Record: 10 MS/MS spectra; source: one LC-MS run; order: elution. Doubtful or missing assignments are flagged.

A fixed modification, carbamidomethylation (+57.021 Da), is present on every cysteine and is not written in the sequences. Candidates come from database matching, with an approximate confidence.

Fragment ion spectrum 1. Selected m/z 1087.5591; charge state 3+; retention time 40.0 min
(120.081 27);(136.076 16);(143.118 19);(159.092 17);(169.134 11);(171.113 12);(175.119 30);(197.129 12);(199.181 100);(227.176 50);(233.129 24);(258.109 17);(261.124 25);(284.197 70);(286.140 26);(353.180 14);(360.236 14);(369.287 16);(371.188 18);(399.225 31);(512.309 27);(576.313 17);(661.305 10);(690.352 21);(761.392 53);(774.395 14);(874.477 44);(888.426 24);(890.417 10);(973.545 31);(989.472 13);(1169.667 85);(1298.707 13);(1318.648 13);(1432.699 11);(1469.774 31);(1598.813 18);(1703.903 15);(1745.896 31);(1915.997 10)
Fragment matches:
a2 199.181
y11 1169.667
b3 284.197
y7 761.392
b2 227.176
y8 874.477
int IGID 399.225
y9 973.545
y14 1469.774
y16 1745.896
y1 175.119
b5 512.309
imm F 120.081
int GID 286.140
y6 690.352
int IG-CO 143.118
y15 1598.813
y5 576.313
y3 360.236
y12 1298.707
int PV 197.129
int IG 171.113
int PV-CO 169.134
y18 1915.997
Hits:
1. IIGIDLGTTNSCVAVFEGNEPVVIANSEGKR via the M+1 peak (confidence 0.60)
2. IIGIDLGTTN(+0.98)SCVAVFEGNEPVVIANSEGKR (confidence 0.35)

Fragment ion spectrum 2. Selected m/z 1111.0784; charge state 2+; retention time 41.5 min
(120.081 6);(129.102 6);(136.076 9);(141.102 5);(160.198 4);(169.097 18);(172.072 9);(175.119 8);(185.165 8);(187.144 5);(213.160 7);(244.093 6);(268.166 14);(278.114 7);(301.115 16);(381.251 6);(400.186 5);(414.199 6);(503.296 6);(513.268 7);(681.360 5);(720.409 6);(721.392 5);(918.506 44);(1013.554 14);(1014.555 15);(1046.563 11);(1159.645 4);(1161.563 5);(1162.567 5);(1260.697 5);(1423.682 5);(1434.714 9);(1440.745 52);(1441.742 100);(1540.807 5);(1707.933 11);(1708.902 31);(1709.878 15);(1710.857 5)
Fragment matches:
y12 1441.742
y15 1708.902
int NGE 301.115
y8 1014.555
int PAV 268.166
y1 175.119
a2 185.165
b2 213.160
b5 513.268
y4 503.296
int VNGE 400.186
y13 1540.807
b7 681.360
Hits:
1. IVNGEPAVPGSWPWQ(+0.98)VSLQR (confidence 0.35)
2. IVNGEPAVPGSWPWQVSLQR via the M+1 peak (confidence 0.30)

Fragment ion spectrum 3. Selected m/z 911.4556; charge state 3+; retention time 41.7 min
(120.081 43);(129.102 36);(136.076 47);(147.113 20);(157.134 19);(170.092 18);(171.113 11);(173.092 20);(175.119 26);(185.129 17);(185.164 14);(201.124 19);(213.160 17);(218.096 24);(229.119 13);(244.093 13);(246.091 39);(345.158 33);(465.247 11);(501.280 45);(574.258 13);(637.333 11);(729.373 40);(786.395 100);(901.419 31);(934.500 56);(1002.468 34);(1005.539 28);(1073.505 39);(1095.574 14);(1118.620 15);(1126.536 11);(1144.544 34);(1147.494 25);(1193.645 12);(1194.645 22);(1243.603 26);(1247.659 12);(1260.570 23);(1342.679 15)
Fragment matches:
y7 786.395
y4 501.280
y6 729.373
b2 246.091
y10 1073.505
y11 1144.544
y9 1002.468
b3 345.158
y8 901.419
y12 1243.603
y1 175.119
a2 218.096
int AT 173.092
int AI-CO 157.134
int VT 201.124
int AI 185.129
int IV 213.160
y13 1342.679
int IV-CO 185.164
int DGA 244.093
int VA 171.113
y11-H2O 1126.536
Hits:
1. NMVTGAAQM(+15.99)DGAIIVVAATDGPMPQTR via the M+1 peak (confidence 0.55)

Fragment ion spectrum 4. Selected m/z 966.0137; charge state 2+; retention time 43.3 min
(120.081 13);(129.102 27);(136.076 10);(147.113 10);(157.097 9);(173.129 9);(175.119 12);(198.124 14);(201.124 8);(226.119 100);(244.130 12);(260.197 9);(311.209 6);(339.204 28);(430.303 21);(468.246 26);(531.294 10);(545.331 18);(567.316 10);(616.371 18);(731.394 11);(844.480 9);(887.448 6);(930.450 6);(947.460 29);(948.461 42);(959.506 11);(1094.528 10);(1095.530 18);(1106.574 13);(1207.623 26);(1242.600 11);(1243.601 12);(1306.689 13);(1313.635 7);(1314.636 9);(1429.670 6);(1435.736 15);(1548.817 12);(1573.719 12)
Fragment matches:
int PQI 339.204
a2 129.102
y11 1207.623
int PQIE 468.246
y4 430.303
y5 545.331
y6 616.371
y13 1435.736
y12 1306.689
y10 1106.574
imm F 120.081
y14 1548.817
y7 731.394
y9 959.506
y1 147.113
int PQIEV 567.316
b2 157.097
y8 844.480
y2 260.197
Hits:
1. GVPQIEVTFDIDAN(+0.98)GILK via the M+1 peak (confidence 0.65)

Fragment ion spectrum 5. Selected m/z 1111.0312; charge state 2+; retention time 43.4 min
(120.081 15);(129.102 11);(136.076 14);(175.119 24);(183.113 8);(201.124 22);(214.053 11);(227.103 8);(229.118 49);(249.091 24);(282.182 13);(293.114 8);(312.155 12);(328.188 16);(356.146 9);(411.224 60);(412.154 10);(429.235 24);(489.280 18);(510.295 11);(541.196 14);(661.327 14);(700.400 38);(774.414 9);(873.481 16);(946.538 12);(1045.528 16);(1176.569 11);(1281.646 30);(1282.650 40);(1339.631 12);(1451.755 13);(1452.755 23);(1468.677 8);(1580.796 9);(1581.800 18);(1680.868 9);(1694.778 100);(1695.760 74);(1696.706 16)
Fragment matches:
y11 isotope 1282.650
y6 700.400
y11 1281.646
b2 249.091
int TVLD 429.235
y1 175.119
y13 isotope 1452.755
y14 isotope 1581.800
int VLD 328.188
imm F 120.081
b4 541.196
imm Y 136.076
y13 1451.755
y8 946.538
b3 412.154
y14 1580.796
Hits:
1. TM(+15.99)YEVEGIGYDFVPTVLDR via the M+1 peak (confidence 0.99)

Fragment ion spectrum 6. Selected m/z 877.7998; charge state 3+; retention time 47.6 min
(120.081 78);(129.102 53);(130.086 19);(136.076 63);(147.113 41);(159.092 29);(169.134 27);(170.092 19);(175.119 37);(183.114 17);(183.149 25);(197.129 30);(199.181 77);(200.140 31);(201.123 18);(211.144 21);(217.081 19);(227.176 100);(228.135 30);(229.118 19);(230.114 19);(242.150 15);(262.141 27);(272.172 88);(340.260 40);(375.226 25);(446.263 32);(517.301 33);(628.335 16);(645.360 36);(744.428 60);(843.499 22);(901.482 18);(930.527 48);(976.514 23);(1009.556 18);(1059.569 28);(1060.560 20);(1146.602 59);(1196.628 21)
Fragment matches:
b2 227.176
a2 199.181
y7 744.428
y11 1146.602
y1-H2O 129.102
y9 930.527
y1 147.113
b3 340.260
y6 645.360
y5 517.301
y4 446.263
int VQ-CO 200.140
int VQ 228.135
y10 1059.569
y2 262.141
y3 375.226
y8 843.499
y1-NH3 130.086
int DT 217.081
int TQ 230.114
int LD 229.118
b10-H2O 1009.556
int LD-CO 201.123
y6-NH3 628.335
Hits:
1. ILLLDEATSALDTQSESVVQAALDK via the M+1 peak (confidence 0.98)

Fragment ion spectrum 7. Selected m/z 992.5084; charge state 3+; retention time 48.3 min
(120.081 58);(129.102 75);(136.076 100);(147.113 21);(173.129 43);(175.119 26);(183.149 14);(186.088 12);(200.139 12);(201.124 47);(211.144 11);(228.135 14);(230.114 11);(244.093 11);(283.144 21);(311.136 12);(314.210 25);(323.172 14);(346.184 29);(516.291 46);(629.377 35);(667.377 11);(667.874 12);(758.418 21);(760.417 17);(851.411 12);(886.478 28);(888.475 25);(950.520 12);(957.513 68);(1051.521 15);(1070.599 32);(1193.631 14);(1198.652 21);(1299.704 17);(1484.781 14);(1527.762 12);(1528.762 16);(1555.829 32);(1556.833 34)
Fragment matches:
imm Y 136.076
y9 957.513
imm F 120.081
int TV 201.124
y5 516.291
int TV-CO 173.129
y6 629.377
y10 1070.599
y3 346.184
y8 886.478
y1 175.119
int ITV 314.210
y11 1198.652
y7 758.418
a2 283.144
y12 1299.704
b9 1051.521
y14 1484.781
int NI 228.135
b7 851.411
int NA 186.088
int NI-CO 200.139
b2 311.136
int TQ 230.114
Hits:
1. YFAQNNITVYYINATQIAQEIGLGNR via the M+1 peak (confidence 0.99)

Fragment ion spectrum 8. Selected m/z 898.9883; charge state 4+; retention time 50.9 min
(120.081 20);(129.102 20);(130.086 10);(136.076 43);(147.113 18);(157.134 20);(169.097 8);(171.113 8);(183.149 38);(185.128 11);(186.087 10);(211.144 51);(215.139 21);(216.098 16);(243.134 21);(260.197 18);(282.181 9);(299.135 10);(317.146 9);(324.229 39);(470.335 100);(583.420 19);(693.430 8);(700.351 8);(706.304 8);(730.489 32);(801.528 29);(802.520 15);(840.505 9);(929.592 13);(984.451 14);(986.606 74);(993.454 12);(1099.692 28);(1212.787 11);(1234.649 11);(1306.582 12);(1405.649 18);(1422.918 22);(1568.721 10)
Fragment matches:
y4 470.335
y9 986.606
int PL 211.144
imm Y 136.076
int PLL 324.229
int PL-CO 183.149
y6 730.489
y7 801.528
y10 1099.692
y13 1422.918
a2 215.139
b2 243.134
int IA-CO 157.134
y1-H2O 129.102
imm F 120.081
y5 583.420
y1 147.113
y2 260.197
b12 1405.649
int TN 216.098
b17-H2O++ 984.451
y8 929.592
b17++ 993.454
b11 1306.582
y11 1212.787
int IA 185.128
b13 1568.721
int GQ 186.087
y1-NH3 130.086
int TTN-H2O 299.135
int IAP 282.181
int TTN 317.146
int AP 169.097
int LG 171.113
b6 700.351
Hits:
1. LENETLKDM(+15.99)SEVYTTNTIAPLLLGQAFLPLLK via the M+1 peak (confidence 0.99)

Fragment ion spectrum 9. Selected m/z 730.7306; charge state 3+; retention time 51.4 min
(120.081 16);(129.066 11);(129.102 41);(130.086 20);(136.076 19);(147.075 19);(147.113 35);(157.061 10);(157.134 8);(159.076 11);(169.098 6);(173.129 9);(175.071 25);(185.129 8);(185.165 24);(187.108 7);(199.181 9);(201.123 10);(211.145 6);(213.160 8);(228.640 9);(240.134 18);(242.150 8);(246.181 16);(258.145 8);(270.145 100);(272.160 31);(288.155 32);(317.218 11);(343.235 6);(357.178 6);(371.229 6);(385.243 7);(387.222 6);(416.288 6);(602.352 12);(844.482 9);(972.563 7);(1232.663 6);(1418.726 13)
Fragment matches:
b3-H2O 270.145
y1-H2O 129.102
y1 147.113
b3 288.155
int SAL 272.160
b2 175.071
int LV-CO 185.165
y1-NH3 130.086
a2 147.075
int EK-H2O 240.134
y2 246.181
y13 1418.726
y6 602.352
int SA 159.076
y3 317.218
b2-H2O 157.061
int SL 201.123
y8 844.482
int SL-CO 173.129
int LV 213.160
int AL-CO 157.134
int EK 258.145
int AL 185.129
int VS 187.108
int SALL 385.243
y9 972.563
int EKL 371.229
b4 387.222
y4 416.288
int VS-H2O 169.098
y11 1232.663
int GEVA 357.178
Hits:
1. SSLVSALLGEMEKLEGEVAVK via the M+1 peak (confidence 0.99)

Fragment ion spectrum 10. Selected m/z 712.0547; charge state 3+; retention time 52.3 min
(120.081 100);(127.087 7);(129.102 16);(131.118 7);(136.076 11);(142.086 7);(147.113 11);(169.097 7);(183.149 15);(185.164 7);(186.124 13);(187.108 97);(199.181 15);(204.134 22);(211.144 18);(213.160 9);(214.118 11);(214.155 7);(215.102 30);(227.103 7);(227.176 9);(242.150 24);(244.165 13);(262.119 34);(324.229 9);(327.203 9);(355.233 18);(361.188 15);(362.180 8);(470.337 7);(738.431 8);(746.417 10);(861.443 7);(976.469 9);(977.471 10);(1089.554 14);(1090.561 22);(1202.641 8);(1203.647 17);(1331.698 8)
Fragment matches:
imm F 120.081
a2 187.108
int FN 262.119
b2 215.102
int LQ 242.150
y10 isotope 1090.561
y2 204.134
int LLQ 355.233
y11 isotope 1203.647
y1-H2O 129.102
int VFN 361.188
int LL-CO 199.181
y10 1089.554
y2-H2O 186.124
y1 147.113
int NV 214.118
y7 746.417
y9 isotope 977.471
int LL 227.176
int NVL 327.203
int VL 213.160
y9 976.469
y11 1202.641
int LQ-CO 214.155
y8 861.443
int VL-CO 185.164
Hits:
1. DVFNVLLQILDDGRLTDGK via the M+3 peak (confidence 0.90)

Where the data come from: Digestion protease: trypsin. MS instrument: Q Exactive HF | fragmentation: HCD.